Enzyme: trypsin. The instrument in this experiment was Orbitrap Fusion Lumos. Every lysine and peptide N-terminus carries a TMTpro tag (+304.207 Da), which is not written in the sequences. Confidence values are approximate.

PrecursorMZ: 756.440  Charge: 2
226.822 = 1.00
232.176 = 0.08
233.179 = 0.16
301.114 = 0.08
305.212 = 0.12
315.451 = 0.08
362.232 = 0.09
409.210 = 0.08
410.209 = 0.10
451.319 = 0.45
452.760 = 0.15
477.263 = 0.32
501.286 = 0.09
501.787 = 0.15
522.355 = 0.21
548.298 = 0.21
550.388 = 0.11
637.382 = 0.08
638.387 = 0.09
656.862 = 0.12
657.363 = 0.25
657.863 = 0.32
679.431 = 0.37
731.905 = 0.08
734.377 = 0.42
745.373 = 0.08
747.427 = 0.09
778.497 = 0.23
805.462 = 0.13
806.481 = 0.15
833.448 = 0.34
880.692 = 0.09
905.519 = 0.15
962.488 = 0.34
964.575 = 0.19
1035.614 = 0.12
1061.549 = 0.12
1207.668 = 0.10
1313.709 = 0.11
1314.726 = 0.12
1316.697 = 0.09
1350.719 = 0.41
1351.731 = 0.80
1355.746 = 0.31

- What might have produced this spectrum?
  GDAWVEVK, 0.99

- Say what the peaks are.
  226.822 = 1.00 [unassigned]
232.176 = 0.08 [unassigned]
233.179 = 0.16 [unassigned]
301.114 = 0.08 [unassigned]
305.212 = 0.12 [intact tag]
315.451 = 0.08 [unassigned]
362.232 = 0.09 [b1]
409.210 = 0.08 [unassigned]
410.209 = 0.10 [unassigned]
451.319 = 0.45 [y1]
452.760 = 0.15 [unassigned]
477.263 = 0.32 [b2]
501.286 = 0.09 [unassigned]
501.787 = 0.15 [unassigned]
522.355 = 0.21 [unassigned]
548.298 = 0.21 [b3]
550.388 = 0.11 [y2]
637.382 = 0.08 [unassigned]
638.387 = 0.09 [unassigned]
656.862 = 0.12 [unassigned]
657.363 = 0.25 [unassigned]
657.863 = 0.32 [unassigned]
679.431 = 0.37 [y3]
731.905 = 0.08 [unassigned]
734.377 = 0.42 [b4]
745.373 = 0.08 [unassigned]
747.427 = 0.09 [parent-H2O^2]
778.497 = 0.23 [y4]
805.462 = 0.13 [unassigned]
806.481 = 0.15 [unassigned]
833.448 = 0.34 [b5]
880.692 = 0.09 [unassigned]
905.519 = 0.15 [unassigned]
962.488 = 0.34 [b6]
964.575 = 0.19 [y5]
1035.614 = 0.12 [y6]
1061.549 = 0.12 [b7]
1207.668 = 0.10 [unassigned]
1313.709 = 0.11 [unassigned]
1314.726 = 0.12 [unassigned]
1316.697 = 0.09 [unassigned]
1350.719 = 0.41 [unassigned]
1351.731 = 0.80 [unassigned]
1355.746 = 0.31 [unassigned]

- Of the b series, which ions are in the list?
  b1, b2, b3, b4, b5, b6 and b7.

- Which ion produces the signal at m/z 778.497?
  That peak, m/z 778.497, is y4: the last 4 residues (VEVK), charge 1+.

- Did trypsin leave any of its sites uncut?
  Missed sites: 0.